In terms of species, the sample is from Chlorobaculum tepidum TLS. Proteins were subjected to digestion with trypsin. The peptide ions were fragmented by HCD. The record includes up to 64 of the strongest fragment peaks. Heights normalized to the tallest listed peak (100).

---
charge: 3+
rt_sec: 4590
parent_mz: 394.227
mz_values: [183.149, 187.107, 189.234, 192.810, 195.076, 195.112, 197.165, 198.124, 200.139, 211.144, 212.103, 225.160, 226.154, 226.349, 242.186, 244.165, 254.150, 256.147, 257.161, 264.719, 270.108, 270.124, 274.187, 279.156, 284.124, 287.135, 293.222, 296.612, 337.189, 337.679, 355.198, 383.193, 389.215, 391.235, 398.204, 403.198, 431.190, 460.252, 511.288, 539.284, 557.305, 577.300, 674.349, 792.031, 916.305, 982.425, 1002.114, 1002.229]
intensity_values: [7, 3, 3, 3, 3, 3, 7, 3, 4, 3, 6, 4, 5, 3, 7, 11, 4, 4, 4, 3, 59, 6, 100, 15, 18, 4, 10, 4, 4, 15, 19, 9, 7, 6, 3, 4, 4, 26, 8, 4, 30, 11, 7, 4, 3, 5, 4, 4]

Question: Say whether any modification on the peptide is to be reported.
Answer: No.

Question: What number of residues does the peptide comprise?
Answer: Residues: 11.

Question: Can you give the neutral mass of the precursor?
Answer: 1179.659 Da [(m/z − 1.00728) × 3].

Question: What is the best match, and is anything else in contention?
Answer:
1. LKPGDIPADVR (almost certain, 99%)

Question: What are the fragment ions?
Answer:
  183.15 int. IP-CO
  195.11 y3++
  211.14 int. IP
  225.16 b2-NH3
  226.15 int. KP
  242.19 b2
  256.15 b5++
  257.16 y2-NH3
  270.11 int. PGD
  274.19 y2
  279.16 y5++
  284.12 int. PAD
  383.19 int. PGDI
  389.22 y3
  398.20 int. KPGD
  460.25 y4
  511.29 b5
  557.31 y5

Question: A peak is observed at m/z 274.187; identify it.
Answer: Peak m/z 274.187 -> y2: the last 2 residues (VR), charge 1+.

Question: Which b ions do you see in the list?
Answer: b2 and b5.

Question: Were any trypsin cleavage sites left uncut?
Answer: Zero missed sites.